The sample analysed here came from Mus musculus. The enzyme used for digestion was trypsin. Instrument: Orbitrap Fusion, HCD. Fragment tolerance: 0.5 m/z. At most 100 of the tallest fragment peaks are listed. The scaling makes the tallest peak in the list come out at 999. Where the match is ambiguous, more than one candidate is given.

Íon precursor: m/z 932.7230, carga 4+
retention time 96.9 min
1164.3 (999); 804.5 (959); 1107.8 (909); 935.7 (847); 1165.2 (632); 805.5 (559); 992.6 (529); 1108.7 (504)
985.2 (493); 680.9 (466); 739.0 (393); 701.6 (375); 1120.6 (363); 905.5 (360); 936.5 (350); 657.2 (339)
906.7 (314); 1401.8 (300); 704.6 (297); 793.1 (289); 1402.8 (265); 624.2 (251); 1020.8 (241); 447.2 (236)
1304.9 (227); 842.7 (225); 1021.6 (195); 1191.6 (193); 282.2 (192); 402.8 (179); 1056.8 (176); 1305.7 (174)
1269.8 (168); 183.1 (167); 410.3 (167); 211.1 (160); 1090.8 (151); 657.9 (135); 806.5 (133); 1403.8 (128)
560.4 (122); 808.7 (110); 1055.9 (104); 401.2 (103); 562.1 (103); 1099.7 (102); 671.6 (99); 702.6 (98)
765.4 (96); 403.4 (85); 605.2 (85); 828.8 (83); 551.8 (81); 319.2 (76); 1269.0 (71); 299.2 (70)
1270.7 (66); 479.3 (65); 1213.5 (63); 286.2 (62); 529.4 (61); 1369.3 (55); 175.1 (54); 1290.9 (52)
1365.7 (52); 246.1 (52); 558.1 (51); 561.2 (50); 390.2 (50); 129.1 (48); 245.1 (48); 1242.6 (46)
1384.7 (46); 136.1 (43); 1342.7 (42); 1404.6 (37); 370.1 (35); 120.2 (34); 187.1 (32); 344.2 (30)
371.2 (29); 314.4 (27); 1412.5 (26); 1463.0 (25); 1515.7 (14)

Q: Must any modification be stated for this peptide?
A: No, nothing to report.

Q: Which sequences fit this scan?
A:
* REDQKETVQGAVQDVEGVAACLPLAQSTPFLGAGSR (prob. 0.99)

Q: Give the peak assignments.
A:
175.1 → y1
319.2 → y3
390.2 → y4
447.2 → y5
560.4 → y6
804.5 → y8
402.8 → y8++
905.5 → y9
992.6 → y10
1120.6 → y11
1191.6 → y12
1401.8 → y14
701.6 → y14++
286.2 → b2
401.2 → b3
529.4 → b4
558.1 → b9++
1242.6 → b11
671.6 → b12++
793.1 → b14++
842.7 → b15++
935.7 → b17++
985.2 → b18++
1020.8 → b19++
680.9 → b19+++
1055.9 → b20++
704.6 → b20+++
1107.8 → b21++
739.0 → b21+++
1164.3 → b22++
245.1 → y2-NH3
1384.7 → y14-NH3
129.1 → a1
657.2 → b18+++ or b5
1304.9 → b25++ or y13
120.2 → F immonium
561.2 → y6 isotope
805.5 → y8 isotope
1402.8 → y14 isotope

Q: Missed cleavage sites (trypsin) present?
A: The number of missed sites is 2: after R1 and K5.

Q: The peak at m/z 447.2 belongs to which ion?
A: The m/z 447.2 peak is y5, meaning the last 5 residues (GAGSR), charge 1+.

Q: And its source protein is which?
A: DENN domain-containing protein 2B (Dennd2b, Q924W7), residues 110 to 145.